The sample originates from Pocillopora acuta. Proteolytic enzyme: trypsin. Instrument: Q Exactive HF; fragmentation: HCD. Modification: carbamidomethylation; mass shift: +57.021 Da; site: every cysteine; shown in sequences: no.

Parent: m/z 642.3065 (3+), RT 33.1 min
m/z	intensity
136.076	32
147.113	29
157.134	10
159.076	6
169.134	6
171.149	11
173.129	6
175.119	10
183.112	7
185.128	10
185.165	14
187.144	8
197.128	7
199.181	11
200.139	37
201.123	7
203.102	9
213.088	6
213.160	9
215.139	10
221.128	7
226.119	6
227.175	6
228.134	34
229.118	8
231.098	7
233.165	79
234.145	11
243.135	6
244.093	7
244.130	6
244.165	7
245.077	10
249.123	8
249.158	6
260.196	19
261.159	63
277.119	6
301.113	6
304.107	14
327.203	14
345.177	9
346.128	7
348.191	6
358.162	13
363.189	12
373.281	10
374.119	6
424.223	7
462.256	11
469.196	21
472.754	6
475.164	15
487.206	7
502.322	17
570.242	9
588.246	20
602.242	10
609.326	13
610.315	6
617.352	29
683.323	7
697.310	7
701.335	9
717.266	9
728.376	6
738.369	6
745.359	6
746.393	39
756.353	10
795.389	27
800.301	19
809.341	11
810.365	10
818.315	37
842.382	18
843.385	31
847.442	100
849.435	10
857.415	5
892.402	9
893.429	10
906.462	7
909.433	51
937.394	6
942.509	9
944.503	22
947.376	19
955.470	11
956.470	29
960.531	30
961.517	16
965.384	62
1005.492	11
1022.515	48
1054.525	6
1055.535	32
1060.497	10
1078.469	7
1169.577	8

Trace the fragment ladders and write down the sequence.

A neutral mass of 1923.898 Da follows from the precursor at m/z 642.3065 with charge 3+.

y series read C-terminus first; origin at water plus a proton (19.018):
y1 147.113: +128.095 = K
y2 260.196: +113.083 = L/I
y3 373.281: +113.085 = L/I
y4 502.322: +129.041 = E
y5 617.352: +115.030 = D
y6 746.393: +129.041 = E
y7 847.442: +101.049 = T
y8 960.531: +113.089 = L/I
Delta (MH+ - last y): 964.37 = a stretch that the mass alone does not identify

Stepping through the b ions from the N-terminus, beginning from a proton (1.007):
b ion 244.093: +243.086 = possibly D + Q, or E + N, or G + W (order not shown)
b ion 602.242: +358.149 = a stretch that the mass alone does not identify
b ion 717.266: +115.024 = D
b ion 818.315: +101.049 = T
b ion 965.384: +147.069 = F
b ion 1078.469: +113.085 = L/I

Putting the steps together: [gap 243.086][gap 358.149]DTFLTEDELLK. This is not a full sequence. Each L may be isoleucine.

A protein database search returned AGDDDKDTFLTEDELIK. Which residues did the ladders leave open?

- AGD: calculated 243.086, observed 243.086
- DDK: calculated 358.149, observed 358.149
Total: 1923.895 Da calculated, 1923.898 Da from the precursor.

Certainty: 99%
Annotated peaks: 147.113 -> y1, 260.196 -> y2, 373.281 -> y3, 187.144 -> y3 2+, 502.322 -> y4, 617.352 -> y5, 746.393 -> y6, 847.442 -> y7, 424.223 -> y7 2+, 960.531 -> y8, 244.093 -> b3, 602.242 -> b6, 717.266 -> b7, 818.315 -> b8, 965.384 -> b9, 1078.469 -> b10, 728.376 -> y6-H2O, 942.509 -> y8-H2O, 800.301 -> b8-H2O, 947.376 -> b9-H2O, 937.394 -> a9, 345.177 -> int KDT, 358.162 -> int DEL, 374.119 -> int EDE, 475.164 -> int TEDE, 487.206 -> int EDEL
Likely interfering peptide: LFINGEFVESK (2+, m/z 641.84): 234.145 -> y2, 261.159 -> b2, 363.189 -> y3, 462.256 -> y4, 609.326 -> y5, 738.369 -> y6, 795.389 -> y7, 909.433 -> y8, 1022.515 -> y9, 1169.577 -> y10